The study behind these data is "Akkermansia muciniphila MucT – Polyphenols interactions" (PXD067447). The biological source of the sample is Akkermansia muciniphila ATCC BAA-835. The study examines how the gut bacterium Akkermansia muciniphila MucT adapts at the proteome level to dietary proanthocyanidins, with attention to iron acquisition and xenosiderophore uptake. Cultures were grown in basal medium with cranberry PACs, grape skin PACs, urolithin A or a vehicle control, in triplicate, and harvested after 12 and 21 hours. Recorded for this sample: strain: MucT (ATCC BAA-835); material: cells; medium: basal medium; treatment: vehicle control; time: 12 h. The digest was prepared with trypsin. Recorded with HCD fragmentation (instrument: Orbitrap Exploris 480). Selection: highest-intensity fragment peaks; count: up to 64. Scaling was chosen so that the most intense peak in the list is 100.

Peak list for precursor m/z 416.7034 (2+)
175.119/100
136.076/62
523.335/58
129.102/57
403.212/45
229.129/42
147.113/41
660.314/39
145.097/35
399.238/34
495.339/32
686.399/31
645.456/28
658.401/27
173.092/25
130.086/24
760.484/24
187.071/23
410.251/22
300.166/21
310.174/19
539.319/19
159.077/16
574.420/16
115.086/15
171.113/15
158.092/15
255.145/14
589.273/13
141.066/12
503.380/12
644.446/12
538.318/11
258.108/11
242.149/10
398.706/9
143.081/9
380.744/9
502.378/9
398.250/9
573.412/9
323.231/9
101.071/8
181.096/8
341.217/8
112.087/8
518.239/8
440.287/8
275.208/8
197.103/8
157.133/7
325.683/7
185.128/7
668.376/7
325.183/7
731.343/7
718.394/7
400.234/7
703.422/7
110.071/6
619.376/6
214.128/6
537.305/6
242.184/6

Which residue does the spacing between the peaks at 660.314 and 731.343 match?
Spacing 71.029 -> alanine (A), residue mass 71.037.

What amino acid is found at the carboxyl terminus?
Arginine, written R.

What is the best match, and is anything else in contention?
TAAADPMR
Certainty: 0.99

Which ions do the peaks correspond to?
m/z 112.087: imm R-NH3
m/z 145.097: a2
m/z 158.092: y1-NH3
m/z 173.092: b2
m/z 175.119: y1
m/z 258.108: internal-AAD
m/z 403.212: y3
m/z 518.239: y4
m/z 589.273: y5
m/z 660.314: y6
m/z 731.343: y7

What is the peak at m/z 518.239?
m/z 518.239 is assigned as y4, that is, the last 4 residues (DPMR), charge 1+.